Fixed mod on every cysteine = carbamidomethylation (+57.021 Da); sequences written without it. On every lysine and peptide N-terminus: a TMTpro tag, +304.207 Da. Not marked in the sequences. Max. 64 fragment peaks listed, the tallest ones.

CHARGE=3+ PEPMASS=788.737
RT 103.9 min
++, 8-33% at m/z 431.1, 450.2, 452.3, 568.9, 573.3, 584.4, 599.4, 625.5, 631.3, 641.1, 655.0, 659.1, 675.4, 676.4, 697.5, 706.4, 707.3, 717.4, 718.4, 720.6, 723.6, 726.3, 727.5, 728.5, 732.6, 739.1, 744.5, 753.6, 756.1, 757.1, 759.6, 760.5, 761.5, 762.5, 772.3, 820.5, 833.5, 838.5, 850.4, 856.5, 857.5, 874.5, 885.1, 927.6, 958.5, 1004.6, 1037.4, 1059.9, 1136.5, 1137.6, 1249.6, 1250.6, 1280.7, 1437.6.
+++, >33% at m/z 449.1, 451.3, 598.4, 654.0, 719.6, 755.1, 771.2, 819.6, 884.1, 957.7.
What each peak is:
- 451.3: y1
- 598.4: y2
- 727.5: y3
- 856.5: y4
- 927.6: y5
- 874.5: b5
- 1037.4: b6
- 1136.5: b7
- 568.9: b7++
- 1249.6: b8
- 625.5: b8++
- 654.0: b9++
- 1437.6: b10
- 719.6: b10++
- 755.1: b11++
- 819.6: b12++
- 884.1: b13++
- 957.7: b14++
- 838.5: y4-H2O
- 452.3: y1 13C
- 599.4: y2 13C
- 728.5: y3 13C
- 857.5: y4 13C
- 1137.6: b7 13C
- 1250.6: b8 13C
Sequence: YGMSMYVLGMAEEFK
Confidence: 0.99
Molecular formula: C95[13C]14H168N18[15N]4O29S3
Explained intensity: 60%
Bond coverage: 10 of 14
Source protein: Hydroxysteroid dehydrogenase-like protein 2 (HSDL2, Q6YN16)
Location: 173-187
Organism: Homo sapiens
Precursor neutral mass: 2363.189 Da
Order taken from the database: Y1-M5

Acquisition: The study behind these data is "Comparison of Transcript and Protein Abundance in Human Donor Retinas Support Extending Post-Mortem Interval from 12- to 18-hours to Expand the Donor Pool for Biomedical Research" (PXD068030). Sample organism: Homo sapiens. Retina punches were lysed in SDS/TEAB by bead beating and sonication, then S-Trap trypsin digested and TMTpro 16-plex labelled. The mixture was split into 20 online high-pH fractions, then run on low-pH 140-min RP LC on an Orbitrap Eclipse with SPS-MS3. Recorded for this sample: material: retina (macular punch inferior to fovea); mixed in multiplex: post-mortem interval 12 h and 18 h, 7 donors; fraction: high pH fraction 32% acetonitrile. Enzyme: trypsin. Fragmentation: CID; instrument: Orbitrap Eclipse. Fragment m/z values are accurate only to about 0.5.